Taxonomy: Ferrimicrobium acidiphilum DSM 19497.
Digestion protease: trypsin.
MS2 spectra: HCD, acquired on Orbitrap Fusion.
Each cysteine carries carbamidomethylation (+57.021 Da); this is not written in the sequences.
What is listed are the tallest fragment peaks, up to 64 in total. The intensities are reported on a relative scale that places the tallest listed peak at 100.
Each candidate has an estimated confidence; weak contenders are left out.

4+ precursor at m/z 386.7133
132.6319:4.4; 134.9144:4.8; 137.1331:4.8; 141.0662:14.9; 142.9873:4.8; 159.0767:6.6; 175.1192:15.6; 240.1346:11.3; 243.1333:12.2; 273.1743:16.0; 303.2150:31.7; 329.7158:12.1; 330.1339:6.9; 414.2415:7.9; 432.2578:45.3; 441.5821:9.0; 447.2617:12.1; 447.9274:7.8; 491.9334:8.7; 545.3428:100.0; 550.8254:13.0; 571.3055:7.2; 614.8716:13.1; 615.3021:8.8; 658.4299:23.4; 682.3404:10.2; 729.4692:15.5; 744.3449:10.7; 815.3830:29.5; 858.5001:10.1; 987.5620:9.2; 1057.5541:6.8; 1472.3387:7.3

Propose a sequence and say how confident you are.
ADEKIEQ[+0.9840]AIIEKR [98%]

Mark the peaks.
a2 = 159.0767, y1 = 175.1192, internal-IE = 243.1333, y4^2 = 273.1743, y2 = 303.2150, y5^2 = 329.7158, internal-EQ[+0.9840]A = 330.1339, y3-H2O = 414.2415, y3 = 432.2578, y4 = 545.3428, y9^2 = 550.8254, y10^2 = 614.8716, y5 = 658.4299, y6 = 729.4692, b7 = 815.3830, y7 = 858.5001, y8 = 987.5620

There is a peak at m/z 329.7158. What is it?
Ion y5^2 is the peak at m/z 329.7158: the last 5 residues (IIEKR), charge 2+.